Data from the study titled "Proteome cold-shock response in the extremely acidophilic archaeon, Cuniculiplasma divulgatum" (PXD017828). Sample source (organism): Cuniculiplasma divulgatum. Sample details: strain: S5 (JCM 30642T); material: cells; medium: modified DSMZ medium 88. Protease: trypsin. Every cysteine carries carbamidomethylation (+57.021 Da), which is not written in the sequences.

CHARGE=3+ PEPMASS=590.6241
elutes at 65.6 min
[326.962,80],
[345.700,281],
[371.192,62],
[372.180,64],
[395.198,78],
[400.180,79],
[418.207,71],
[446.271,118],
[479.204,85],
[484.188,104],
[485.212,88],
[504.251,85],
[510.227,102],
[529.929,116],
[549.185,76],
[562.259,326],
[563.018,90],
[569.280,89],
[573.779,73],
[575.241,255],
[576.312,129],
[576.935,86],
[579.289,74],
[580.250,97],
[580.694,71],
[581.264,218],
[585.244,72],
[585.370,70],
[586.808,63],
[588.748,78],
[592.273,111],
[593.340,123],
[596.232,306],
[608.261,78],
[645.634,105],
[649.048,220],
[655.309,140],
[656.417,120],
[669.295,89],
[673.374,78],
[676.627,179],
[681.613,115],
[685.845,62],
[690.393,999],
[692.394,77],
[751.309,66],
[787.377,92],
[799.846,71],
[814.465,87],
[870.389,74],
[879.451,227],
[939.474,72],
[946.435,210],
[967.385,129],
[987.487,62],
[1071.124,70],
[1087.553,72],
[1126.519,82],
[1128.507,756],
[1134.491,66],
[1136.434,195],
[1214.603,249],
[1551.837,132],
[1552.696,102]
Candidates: {"TPSNPGDFEIPFTVAR, carrying a sodium ion in place of a proton (+21.982 Da) at an undetermined site": "40%"}
Observed mass: 1768.850 Da
Peak annotations: {"345.700": "y(6)++", "400.180": "b(4)", "446.271": "y(4)", "576.312": "y(5)-NH3", "593.340": "y(5)", "669.295": "b(7)", "673.374": "y(6)-NH3", "685.845": "y(12)++", "690.393": "y(6)", "967.385": "b(9)"}